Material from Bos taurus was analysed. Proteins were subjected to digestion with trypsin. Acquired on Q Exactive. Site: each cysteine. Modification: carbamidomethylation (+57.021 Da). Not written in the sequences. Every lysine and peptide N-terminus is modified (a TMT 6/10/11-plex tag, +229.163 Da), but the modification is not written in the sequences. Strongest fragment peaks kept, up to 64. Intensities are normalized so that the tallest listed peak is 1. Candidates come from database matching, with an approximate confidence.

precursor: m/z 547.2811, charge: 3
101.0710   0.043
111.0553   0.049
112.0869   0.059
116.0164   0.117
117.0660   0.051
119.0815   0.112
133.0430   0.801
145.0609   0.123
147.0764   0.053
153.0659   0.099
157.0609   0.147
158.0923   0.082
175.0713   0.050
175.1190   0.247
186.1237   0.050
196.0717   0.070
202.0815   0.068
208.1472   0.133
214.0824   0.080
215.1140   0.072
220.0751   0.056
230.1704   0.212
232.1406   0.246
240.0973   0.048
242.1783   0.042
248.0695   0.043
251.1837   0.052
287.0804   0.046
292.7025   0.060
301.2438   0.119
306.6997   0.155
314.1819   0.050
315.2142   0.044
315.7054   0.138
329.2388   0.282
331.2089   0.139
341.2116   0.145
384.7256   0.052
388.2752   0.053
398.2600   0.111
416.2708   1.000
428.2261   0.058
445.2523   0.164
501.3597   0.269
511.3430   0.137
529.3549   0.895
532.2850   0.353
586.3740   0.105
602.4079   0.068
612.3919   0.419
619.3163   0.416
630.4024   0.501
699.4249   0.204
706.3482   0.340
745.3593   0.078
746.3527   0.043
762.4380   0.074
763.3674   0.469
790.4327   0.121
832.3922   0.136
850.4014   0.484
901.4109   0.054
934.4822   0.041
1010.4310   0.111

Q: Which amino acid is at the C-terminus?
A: The residue is arginine (R).

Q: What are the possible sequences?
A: VSITCSGSSSNVGR
Assignment confidence: high

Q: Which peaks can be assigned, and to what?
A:
112.0869  imm R-NH3
117.0660  int(SG-CO)
133.0430  imm C(cam)
145.0609  int(SG)
147.0764  int(SS-CO)
157.0609  int(SS-H2O)
158.0923  y1-NH3
175.0713  int(SS)
175.1190  y1
202.0815  int(SN)
215.1140  y2-NH3
220.0751  int(CS-CO)
230.1704  intact tag
232.1406  y2
248.0695  int(CS)
301.2438  a1
314.1819  y3-NH3
329.2388  b1
331.2089  y3
388.2752  a2
398.2600  b2-H2O
416.2708  b2
428.2261  y4-NH3
445.2523  y4
501.3597  a3
511.3430  b3-H2O
529.3549  b3
532.2850  y5
602.4079  a4
612.3919  b4-H2O
619.3163  y6
630.4024  b4
706.3482  y7
745.3593  y8-H2O
762.4380  a5
763.3674  y8
790.4327  b5
832.3922  y9-H2O
850.4014  y9
934.4822  b7
1010.4310  y10

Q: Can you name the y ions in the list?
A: y1, y2, y3, y4, y5, y6, y7, y8, y9 and y10.